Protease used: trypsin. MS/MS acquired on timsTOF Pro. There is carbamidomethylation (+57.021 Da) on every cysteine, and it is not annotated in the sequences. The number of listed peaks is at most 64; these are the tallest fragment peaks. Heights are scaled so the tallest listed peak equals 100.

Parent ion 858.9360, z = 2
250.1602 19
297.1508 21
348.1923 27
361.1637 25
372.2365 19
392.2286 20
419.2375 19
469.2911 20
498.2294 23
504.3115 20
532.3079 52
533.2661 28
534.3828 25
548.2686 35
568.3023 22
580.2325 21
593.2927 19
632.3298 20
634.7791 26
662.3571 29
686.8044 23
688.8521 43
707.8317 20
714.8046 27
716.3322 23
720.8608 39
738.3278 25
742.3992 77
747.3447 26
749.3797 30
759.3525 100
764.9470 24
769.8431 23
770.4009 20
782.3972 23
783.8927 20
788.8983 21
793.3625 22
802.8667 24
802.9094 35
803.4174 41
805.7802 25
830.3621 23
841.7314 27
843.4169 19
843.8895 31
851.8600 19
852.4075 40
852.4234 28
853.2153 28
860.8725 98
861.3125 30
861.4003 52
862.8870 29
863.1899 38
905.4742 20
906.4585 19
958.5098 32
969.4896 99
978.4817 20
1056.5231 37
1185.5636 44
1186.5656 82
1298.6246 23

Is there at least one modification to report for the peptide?
No, none.

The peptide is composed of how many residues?
Residues: 15.

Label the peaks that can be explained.
y4 = 533.27 | y6 = 759.35 | y8 = 969.49 | y9 = 1056.52 | y10 = 1185.56 | y10++ = 593.29 | y11 = 1298.62 | y13++ = 720.86 | b3 = 348.19 | b5 = 532.31 | b9 = 958.51 | a5 = 504.31

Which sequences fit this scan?
YLAALESPIPEDKDR
How sure: 0.99

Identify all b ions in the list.
b3, b5 and b9.

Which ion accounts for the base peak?
You are looking at y6 at m/z 759.3525, which corresponds to the last 6 residues (PEDKDR), charge 1+.

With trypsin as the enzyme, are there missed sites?
Missed cleavages: 1; C-terminal to K13.